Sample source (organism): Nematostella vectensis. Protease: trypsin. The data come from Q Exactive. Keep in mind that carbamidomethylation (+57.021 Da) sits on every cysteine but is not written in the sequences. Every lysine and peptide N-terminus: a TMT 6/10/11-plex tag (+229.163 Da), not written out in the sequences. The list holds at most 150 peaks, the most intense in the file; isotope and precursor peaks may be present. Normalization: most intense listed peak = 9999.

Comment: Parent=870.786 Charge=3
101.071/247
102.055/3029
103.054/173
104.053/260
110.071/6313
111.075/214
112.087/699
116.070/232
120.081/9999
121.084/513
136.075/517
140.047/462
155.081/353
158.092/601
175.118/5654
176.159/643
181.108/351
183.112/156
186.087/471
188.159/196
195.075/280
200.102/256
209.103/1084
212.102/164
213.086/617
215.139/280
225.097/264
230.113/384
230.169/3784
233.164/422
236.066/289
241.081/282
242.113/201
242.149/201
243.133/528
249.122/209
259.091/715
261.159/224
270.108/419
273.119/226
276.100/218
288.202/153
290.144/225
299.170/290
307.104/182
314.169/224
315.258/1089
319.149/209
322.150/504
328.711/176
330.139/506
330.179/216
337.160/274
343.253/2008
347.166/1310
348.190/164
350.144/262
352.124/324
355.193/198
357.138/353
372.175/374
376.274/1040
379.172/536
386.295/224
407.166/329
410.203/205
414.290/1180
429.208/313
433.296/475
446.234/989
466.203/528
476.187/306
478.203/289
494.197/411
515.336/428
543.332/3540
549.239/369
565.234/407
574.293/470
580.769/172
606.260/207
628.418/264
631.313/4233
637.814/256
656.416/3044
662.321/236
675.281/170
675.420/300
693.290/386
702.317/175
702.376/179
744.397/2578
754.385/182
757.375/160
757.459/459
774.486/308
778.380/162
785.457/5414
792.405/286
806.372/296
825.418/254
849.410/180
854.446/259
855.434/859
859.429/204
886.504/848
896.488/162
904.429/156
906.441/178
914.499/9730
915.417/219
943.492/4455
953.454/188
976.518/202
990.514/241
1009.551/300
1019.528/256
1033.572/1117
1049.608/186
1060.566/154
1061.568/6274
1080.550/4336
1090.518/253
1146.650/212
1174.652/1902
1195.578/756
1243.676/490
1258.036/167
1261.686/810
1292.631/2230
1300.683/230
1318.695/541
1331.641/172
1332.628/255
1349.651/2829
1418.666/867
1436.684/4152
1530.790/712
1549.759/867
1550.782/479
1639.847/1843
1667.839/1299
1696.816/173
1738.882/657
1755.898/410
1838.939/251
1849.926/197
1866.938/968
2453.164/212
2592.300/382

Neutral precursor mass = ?
Computed: 2609.336 Da. Method: (m/z − 1.00728) × 3.

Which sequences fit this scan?
LAELEEFISGPN[+0.9840]HAQIGQVGDR [near certain, 99%]

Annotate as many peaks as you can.
* 101.071 = immonium Q
* 102.055 = immonium E
* 110.071 = immonium H
* 111.075 = immonium H isotope
* 112.087 = immonium R-NH3
* 120.081 = immonium F
* 121.084 = immonium F isotope
* 155.081 = internal GP
* 158.092 = y1-NH3
* 175.118 = y1
* 181.108 = internal HA-CO
* 186.087 = internal GQ
* 200.102 = internal AQ
* 209.103 = internal HA
* 213.086 = internal PN[+0.9840]
* 215.139 = internal EL-CO
* 230.169 = whole tag
* 233.164 = internal FI-CO
* 241.081 = internal EE-H2O
* 242.113 = internal SGP
* 242.149 = internal QI
* 243.133 = internal EL
* 259.091 = internal EE
* 261.159 = internal FI
* 270.108 = internal GPN[+0.9840]
* 273.119 = y2-NH3
* 290.144 = y2
* 299.170 = internal QIG
* 314.169 = internal AEL
* 315.258 = a1
* 330.139 = y3-NH3
* 330.179 = internal FIS-H2O
* 337.160 = internal HAQ
* 343.253 = b1
* 347.166 = y3
* 348.190 = internal FIS
* 350.144 = internal PN[+0.9840]H
* 357.138 = internal SGPN[+0.9840]
* 372.175 = internal ELE
* 386.295 = a2
* 407.166 = internal GPN[+0.9840]H
* 414.290 = b2
* 429.208 = y4-NH3
* 446.234 = y4
* 515.336 = a3
* 543.332 = b3
* 549.239 = internal PN[+0.9840]HAQ
* 574.293 = y5
* 628.418 = a4
* 631.313 = y6
* 637.814 = y12-H2O²⁺
* 656.416 = b4
* 662.321 = internal PN[+0.9840]HAQI
* 744.397 = y7
* 757.459 = a5
* 785.457 = b5
* 825.418 = b13-H2O²⁺
* 854.446 = y8-H2O
* 855.434 = y8-NH3
* 886.504 = a6
* 896.488 = b6-H2O
* 904.429 = y17-H2O²⁺
* 914.499 = b6
* 943.492 = y9
* 990.514 = b16²⁺
* 1033.572 = a7
* 1061.568 = b7
* 1080.550 = y10
* 1090.518 = y20-NH3²⁺
* 1146.650 = a8
* 1174.652 = b8
* 1195.578 = y11
* 1243.676 = b9-H2O
* 1261.686 = b9
* 1292.631 = y12
* 1300.683 = b10-H2O
* 1318.695 = b10
* 1331.641 = y13-H2O
* 1332.628 = y13-NH3
* 1349.651 = y13
* 1418.666 = y14-H2O
* 1436.684 = y14
* 1530.790 = b12
* 1549.759 = y15
* 1639.847 = a13
* 1667.839 = b13
* 1738.882 = b14
* 1838.939 = a15
* 1849.926 = b15-NH3
* 1866.938 = b15

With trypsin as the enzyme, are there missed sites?
Missed sites: 0.